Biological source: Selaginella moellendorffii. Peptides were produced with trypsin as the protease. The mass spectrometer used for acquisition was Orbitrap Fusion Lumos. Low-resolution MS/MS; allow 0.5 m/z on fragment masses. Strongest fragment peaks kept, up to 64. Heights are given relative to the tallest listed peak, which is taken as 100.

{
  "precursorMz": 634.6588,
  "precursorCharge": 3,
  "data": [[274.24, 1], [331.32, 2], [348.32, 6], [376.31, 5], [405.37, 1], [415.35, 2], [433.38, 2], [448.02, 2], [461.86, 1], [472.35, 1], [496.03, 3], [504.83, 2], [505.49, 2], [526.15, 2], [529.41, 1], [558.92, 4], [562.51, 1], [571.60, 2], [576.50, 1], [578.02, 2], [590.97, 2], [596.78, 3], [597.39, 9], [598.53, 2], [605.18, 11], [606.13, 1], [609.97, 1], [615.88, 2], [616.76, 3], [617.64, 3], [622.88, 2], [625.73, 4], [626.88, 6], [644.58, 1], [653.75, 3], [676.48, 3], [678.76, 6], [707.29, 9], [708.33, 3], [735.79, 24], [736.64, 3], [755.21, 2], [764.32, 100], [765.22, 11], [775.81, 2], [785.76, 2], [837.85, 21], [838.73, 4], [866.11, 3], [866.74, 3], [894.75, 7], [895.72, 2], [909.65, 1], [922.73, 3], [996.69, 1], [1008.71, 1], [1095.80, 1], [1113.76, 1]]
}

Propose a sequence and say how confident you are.
GGGGFGGGFGTRPSIPANPAK (very strong, 99%)

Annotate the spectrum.
- 597.39: y6
- 605.18: y12++
- 678.76: y13++
- 707.29: y14++
- 735.79: y15++
- 764.32: y16++
- 837.85: y17++
- 558.92: y17+++
- 866.11: y18++
- 615.88: y20+++
- 653.75: b15++
- 415.35: b6-H2O
- 676.48: b9-H2O
- 496.03: b12-H2O++
- 598.53: y6 isotope

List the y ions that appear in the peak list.
y6, y12, y13, y14, y15, y16, y17, y18 and y20.